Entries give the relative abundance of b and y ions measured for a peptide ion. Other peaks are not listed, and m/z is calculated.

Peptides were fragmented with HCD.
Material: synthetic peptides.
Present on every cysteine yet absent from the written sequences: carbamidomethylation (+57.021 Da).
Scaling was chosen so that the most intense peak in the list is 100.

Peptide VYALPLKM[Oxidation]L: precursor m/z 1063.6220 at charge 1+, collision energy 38
263.139 100 b2
279.137 15 y2
334.176 68 b3
407.232 23 y3
447.260 4 b4
520.316 3 y4
544.313 4 b5
617.369 16 y5
657.397 1 b6

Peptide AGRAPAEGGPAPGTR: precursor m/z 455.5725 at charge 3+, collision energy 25
129.066 1 b2
175.119 1 y1
178.606 1 b4++
215.624 16 y4++
227.132 2 b5++
251.143 1 y5++
262.651 4 b6++
276.167 1 y2
285.167 1 b3
299.669 45 y6++
327.172 7 b7++
328.180 8 y7++
333.188 4 y3
355.683 9 b8++
356.204 2 b4
356.690 2 y8++
384.193 18 b9++
421.212 1 y9++
430.241 100 y4
432.720 17 b10++
453.257 1 b5
468.238 4 b11++
501.278 14 y5
505.257 1 y11++
524.294 14 b6
598.331 42 y6
647.337 1 y14++
653.337 21 b7
655.352 9 y7
710.358 13 b8
712.374 18 y8
767.379 48 b9
841.416 1 y9
912.453 1 y10
935.469 4 b11

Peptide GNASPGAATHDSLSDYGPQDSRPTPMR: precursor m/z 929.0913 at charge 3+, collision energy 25
172.072 11 b2
175.119 3 y1
243.109 20 b3
330.141 22 b4
422.727 24 y7++
555.252 4 b7
592.796 2 y10++
601.313 2 y5
621.306 3 y11++
626.289 3 b8
702.838 28 y12++
727.337 2 b9
803.868 4 y14++
844.446 7 y7
903.926 9 y16++
961.439 9 y17++
979.423 3 b11
1029.969 13 y18++
1080.492 18 y19++
1116.011 21 y20++
1151.530 5 y21++
1179.539 2 b13
1180.040 12 y22++
1228.567 100 y23++
1272.083 12 y24++
1307.601 6 y25++
1381.598 6 b15
1404.669 2 y12

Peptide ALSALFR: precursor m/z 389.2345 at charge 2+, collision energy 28
175.119 5 y1
185.128 16 b2
253.658 1 y4++
272.160 4 b3
322.187 5 y2
343.198 1 b4
353.716 1 y6++
435.271 11 y3
506.309 12 y4
593.341 100 y5
706.425 3 y6

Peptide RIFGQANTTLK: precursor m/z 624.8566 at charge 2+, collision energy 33
147.113 100 y1
260.197 63 y2
270.192 12 b2
301.674 7 b5++
337.193 11 b6++
361.245 24 y3
394.214 12 b7++
417.261 19 b3
444.738 42 b8++
462.292 13 y4
474.282 10 b4
495.262 1 b9++
576.335 7 y5
602.341 59 b5
647.372 5 y6
673.378 60 b6
787.421 61 b7
832.452 5 y8
888.469 33 b8
979.521 6 y9
989.516 67 b9
1092.605 3 y10
1102.600 32 b10

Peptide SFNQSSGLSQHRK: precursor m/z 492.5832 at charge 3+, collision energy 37
147.113 12 y1
220.640 1 y3++
235.108 39 b2
303.214 25 y2
328.185 27 y5++
349.151 6 b3
384.727 13 y6++
413.238 34 y7++
440.273 39 y3
456.754 43 y8++
477.209 1 b4
500.270 63 y9++
564.299 13 y10++
568.331 35 y4
621.321 45 y11++
655.363 100 y5
768.448 18 y6
825.469 56 y7
912.501 67 y8
999.533 92 y9

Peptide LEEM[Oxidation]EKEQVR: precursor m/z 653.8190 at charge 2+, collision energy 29
175.119 21 y1
243.134 42 b2
274.187 9 y2
372.177 15 b3
402.246 18 y3
468.234 22 y7++
519.212 5 b4
531.289 36 y4
532.756 100 y8++
597.277 59 y9++
648.255 3 b5
659.383 33 y5
788.426 29 y6
905.392 3 b7
935.461 15 y7
1033.451 5 b8
1064.504 27 y8
1132.519 5 b9
1193.547 3 y9

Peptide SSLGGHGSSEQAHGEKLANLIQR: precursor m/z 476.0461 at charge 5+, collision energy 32
175.071 41 b2
175.119 29 y1
265.176 5 y4++
303.178 52 y2
416.262 100 y3
426.914 15 y11+++
478.306 6 y8++
529.346 60 y4
565.304 11 y15+++
571.338 28 y10++
594.315 7 y16+++
596.279 6 b7
613.322 19 y17+++
639.867 42 y11++
643.389 58 y5
659.008 12 y18+++
675.386 14 y12++
678.016 6 y19+++
697.023 29 y20+++
714.426 44 y6
739.415 6 y13++
827.510 18 y7
847.453 11 y15++
919.479 14 y17++
955.605 6 y8
1141.669 7 y10

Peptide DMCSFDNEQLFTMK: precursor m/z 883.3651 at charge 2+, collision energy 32
147.113 52 y1
247.075 67 b2
278.153 59 y2
379.201 100 y3
407.105 47 b3
494.137 5 b4
526.269 95 y4
639.353 46 y5
641.206 3 b5
767.412 32 y6
870.276 3 b7
896.455 21 y7
999.318 5 b8
1010.498 35 y8
1125.525 67 y9
1272.593 41 y10
1359.625 49 y11
1519.656 8 y12

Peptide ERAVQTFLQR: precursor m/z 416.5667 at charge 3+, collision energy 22
175.119 5 y1
208.634 3 y3++
228.632 1 b4++
282.169 7 y4++
286.151 2 b2
292.661 8 b5++
303.178 15 y2
332.692 2 y5++
357.188 3 b3
416.262 100 y3
456.257 17 b4
563.330 23 y4
584.315 14 b5
664.378 25 y5
685.363 15 b6
792.436 1 y6
832.431 3 b7

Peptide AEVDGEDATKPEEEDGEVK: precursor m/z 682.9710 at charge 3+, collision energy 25
147.113 3 y1
201.087 69 b2
246.181 5 y2
300.155 10 b3
415.182 5 b4
432.245 4 y4
472.204 1 b5
516.230 7 y9++
547.272 2 y5
580.278 4 y10++
601.246 2 b6
630.801 4 y11++
666.320 9 y12++
676.315 2 y6
723.833 21 y13++
787.310 1 b8
788.355 7 y14++
805.357 2 y7
816.865 44 y15++
874.379 92 y16++
888.358 1 b9
923.913 100 y17++
988.434 3 y18++
1016.453 1 b10
1031.453 13 y9
1159.548 1 y10
1331.633 1 y12

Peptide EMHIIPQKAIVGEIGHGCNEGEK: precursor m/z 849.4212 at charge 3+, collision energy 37
147.113 13 y1
398.149 56 b3
511.233 28 b4
624.317 18 b5
793.315 15 y7
849.429 100 b7
930.373 5 y8
961.973 7 y18++
987.395 19 y9
1229.521 6 y11
1286.543 18 y12
1385.611 12 y13
1498.695 6 y14